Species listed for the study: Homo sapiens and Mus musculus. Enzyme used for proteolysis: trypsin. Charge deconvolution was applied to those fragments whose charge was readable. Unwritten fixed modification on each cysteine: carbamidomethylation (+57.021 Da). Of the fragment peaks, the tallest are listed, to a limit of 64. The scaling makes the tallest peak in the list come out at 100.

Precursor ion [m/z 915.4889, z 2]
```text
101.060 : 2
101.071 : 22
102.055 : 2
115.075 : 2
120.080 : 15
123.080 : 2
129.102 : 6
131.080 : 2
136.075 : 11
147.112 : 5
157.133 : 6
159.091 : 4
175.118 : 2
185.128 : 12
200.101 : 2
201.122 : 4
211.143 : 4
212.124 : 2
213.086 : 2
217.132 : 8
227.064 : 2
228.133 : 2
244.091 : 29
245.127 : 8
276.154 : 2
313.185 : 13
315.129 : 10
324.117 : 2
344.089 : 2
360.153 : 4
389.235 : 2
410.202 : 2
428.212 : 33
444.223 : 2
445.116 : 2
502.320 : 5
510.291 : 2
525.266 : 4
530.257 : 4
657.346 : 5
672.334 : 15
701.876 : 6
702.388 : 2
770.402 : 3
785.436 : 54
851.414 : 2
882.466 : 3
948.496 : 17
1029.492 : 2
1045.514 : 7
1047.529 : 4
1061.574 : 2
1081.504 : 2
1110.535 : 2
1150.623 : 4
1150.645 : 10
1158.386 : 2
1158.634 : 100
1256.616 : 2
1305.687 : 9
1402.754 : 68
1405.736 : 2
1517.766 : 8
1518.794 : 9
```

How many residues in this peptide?
The peptide is 16 residues long.

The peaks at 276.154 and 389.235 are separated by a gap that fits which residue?
Measured gap 113.081 versus residue mass 113.084: a match to leucine or isoleucine (L/I).

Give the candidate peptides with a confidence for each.
#1 LAQDPFPLYPGELLEK [99%]

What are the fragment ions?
{"147.112": "y1", "276.154": "y2", "389.235": "y3", "502.320": "y4", "785.436": "y7", "948.496": "y8", "1061.574": "y9", "1158.634": "y10", "1305.687": "y11", "1402.754": "y12", "701.876": "y12++", "1517.766": "y13", "185.128": "b2", "313.185": "b3", "428.212": "b4", "525.266": "b5", "672.334": "b6", "882.466": "b8", "129.102": "y1-H2O", "410.202": "b4-H2O", "157.133": "a2", "200.101": "internal AQ", "211.143": "internal PL", "213.086": "internal DP", "217.132": "internal PF-CO", "244.091": "internal QD", "245.127": "internal PF", "315.129": "internal AQD", "360.153": "internal DPF", "510.291": "internal PGELL", "101.071": "imm. Q", "102.055": "imm. E", "120.080": "imm. F", "136.075": "imm. Y"}

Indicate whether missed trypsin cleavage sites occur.
The peptide contains none.